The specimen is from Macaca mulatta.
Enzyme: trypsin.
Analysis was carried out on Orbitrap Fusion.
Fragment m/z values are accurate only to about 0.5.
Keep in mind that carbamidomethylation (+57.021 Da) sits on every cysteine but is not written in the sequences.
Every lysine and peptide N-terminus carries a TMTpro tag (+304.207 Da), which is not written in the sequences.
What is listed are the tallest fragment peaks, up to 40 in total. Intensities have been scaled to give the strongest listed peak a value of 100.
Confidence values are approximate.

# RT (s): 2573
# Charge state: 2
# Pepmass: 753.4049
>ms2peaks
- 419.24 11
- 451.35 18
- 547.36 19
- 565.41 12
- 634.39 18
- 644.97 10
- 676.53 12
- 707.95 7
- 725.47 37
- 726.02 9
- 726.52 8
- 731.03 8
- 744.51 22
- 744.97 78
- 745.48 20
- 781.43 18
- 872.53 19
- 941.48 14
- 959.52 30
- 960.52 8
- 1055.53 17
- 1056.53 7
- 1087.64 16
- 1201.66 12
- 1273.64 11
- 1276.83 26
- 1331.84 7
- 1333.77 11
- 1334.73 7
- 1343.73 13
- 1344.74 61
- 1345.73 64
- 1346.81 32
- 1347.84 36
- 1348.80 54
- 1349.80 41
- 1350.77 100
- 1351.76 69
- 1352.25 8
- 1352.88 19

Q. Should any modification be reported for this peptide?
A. No, none to report.

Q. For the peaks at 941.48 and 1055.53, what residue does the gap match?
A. The distance between the peaks is 114.05, which fits the residue mass of asparagine (N), 114.04.

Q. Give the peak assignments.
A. 725.47 y3 | 959.52 y5 | 744.51 parent-18^2+ | 872.53 y4 | 547.36 b2 | 781.43 b4 | 634.39 b3 | 451.35 y1 | 1055.53 b6 | 1087.64 y6 | 941.48 b5 | 565.41 y2 | 419.24 b1 | 960.52 y5 iso1 | 1056.53 b6 iso1

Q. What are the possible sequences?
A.
1. NQSFCNK 99%